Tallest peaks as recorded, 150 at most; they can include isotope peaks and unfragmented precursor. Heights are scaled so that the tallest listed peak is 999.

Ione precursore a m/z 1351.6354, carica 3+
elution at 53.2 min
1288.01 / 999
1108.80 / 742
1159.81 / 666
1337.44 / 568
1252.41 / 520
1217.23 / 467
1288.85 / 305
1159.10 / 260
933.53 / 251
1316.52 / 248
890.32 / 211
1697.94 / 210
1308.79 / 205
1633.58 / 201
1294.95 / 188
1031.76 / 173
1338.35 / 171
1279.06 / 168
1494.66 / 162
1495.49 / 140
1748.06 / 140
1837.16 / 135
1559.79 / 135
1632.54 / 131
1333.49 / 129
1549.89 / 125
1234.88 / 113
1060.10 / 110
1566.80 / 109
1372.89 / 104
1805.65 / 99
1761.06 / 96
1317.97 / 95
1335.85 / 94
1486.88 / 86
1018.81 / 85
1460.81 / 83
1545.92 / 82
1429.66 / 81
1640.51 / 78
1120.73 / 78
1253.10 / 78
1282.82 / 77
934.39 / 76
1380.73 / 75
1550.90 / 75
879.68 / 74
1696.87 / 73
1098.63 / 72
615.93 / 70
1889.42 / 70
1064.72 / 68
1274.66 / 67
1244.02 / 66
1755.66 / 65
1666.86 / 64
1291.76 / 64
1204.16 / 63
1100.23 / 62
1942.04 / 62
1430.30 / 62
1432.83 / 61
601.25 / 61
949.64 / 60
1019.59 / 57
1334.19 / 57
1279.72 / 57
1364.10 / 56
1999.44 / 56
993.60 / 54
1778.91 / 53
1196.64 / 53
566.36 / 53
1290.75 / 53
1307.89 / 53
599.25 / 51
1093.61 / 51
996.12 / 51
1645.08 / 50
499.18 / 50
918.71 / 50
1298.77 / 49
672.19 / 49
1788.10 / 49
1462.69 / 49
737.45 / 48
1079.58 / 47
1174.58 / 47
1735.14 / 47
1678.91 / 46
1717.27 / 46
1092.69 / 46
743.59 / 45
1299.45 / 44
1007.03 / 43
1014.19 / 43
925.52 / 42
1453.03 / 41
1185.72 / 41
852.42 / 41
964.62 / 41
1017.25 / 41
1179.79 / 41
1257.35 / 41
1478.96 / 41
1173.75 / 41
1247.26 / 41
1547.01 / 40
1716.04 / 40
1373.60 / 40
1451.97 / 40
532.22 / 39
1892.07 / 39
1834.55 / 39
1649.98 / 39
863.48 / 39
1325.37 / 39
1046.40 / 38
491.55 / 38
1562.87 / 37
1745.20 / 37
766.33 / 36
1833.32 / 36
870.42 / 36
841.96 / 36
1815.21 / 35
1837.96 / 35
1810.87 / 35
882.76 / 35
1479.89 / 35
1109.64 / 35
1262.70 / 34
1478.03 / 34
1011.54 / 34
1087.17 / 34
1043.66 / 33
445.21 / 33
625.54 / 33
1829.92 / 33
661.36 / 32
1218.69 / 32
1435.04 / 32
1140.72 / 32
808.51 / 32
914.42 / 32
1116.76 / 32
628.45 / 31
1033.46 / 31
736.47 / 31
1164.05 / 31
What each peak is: 737.45 (y6), 949.64 (y8), 1778.91 (y15), 890.32 (y15(2+)), 933.53 (y16(2+)), 1031.76 (y18(2+)), 1060.10 (y19(2+)), 1108.80 (y20(2+)), 1159.10 (y21(2+)), 1252.41 (y23(2+)), 1288.01 (y24(2+)), 1337.44 (y25(2+)), 1372.89 (y26(2+)), 1429.66 (y27(2+)), 1494.66 (y28(2+)), 1632.54 (y30(2+)), 1696.87 (y31(2+)), 1308.79 (b12), 1460.81 (b14-H2O), 1279.06 (y24-NH3(2+) or y24-H2O(2+)), 1294.95 (b26(2+) or y36(3+)), 1549.89 (b15 or y29-H2O(2+))
Candidates:
* AVSEGDTEFQMLAVAADTPGPVSPC(cam)GAC(cam)RQVISELC(cam)TK with an M+1 precursor, 65%
* AVSEGDTEFQMLAVAADTPGPVSPC(cam)GAC(cam)RQ(deam)VISELC(cam)TK, 20%
Neutral mass: 4051.884 Da (M+1 peak)

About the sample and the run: Species of origin: Bacillus subtilis subsp. subtilis str. 168. Experimental condition: strain: 168 trp+; material: cells (intracellular proteins); extract: Lys-C digest; method: LTQ Orbitrap Elite, CID. The data were collected using CID fragmentation. Fragment m/z values are accurate only to about 0.5.